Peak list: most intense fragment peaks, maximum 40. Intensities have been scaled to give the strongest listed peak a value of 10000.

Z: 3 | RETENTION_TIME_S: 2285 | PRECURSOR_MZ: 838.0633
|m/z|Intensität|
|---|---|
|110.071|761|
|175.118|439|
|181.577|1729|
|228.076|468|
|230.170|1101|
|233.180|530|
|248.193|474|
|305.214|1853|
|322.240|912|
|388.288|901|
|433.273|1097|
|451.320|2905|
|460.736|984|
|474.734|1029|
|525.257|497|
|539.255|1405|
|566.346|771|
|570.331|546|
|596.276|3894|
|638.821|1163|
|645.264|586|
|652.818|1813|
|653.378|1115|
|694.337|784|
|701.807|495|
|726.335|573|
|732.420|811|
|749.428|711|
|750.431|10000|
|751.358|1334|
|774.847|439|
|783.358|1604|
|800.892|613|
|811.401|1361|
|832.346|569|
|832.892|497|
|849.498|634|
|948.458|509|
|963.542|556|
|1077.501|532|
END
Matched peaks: imm(H) (110.071) | intact tag (305.214) | b1 (433.273) | y1 (451.320) | b6-H3PO4++ (474.734) | b7-H3PO4++ (539.255) | y2 (566.346) | b2 (570.331) | b8-H3PO4++ (596.276) | b8++ (645.264) | b9-H3PO4++ (652.818) | y3 (653.378) | b9++ (701.807) | b10-H3PO4++ (726.335) | y4-H2O (732.420) | y4 (750.431) | b11-H3PO4++ (783.358) | b5-H3PO4 (811.401) | b11++ (832.346) | b12-H3PO4++ (832.892) | y5 (849.498) | b6-H3PO4 (948.458) | y6 (963.542) | b7-H3PO4 (1077.501)
Proposed peptide: [TMTpro]-QHS[Phospho]GDHENLM[Oxidation]NVPSDK[TMTpro]
Estimated confidence: 99%
Modifications: a TMTpro tag on the N-terminus, phosphorylation on S3, oxidation on M10 and a TMTpro tag on K16; Elemental formula: C89[13C]14H165N26[15N]4O38PS; Theoretical neutral mass: 2511.1710 Da; Bonds covered: 10 of 15; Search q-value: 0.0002; Source protein: Phosphoprotein associated with glycosphingolipid-enriched microdomains 1 (Pag1, Q3U1F9); Protein's organism: Mus musculus; Neutral mass: 2511.168 Da; Residues the ladder does not order: S3-N8

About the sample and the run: Species of origin: Mus musculus. Experimental condition: material: bone marrow-derived macrophages. Protease used: trypsin. How were the spectra acquired? On Orbitrap Eclipse, using HCD.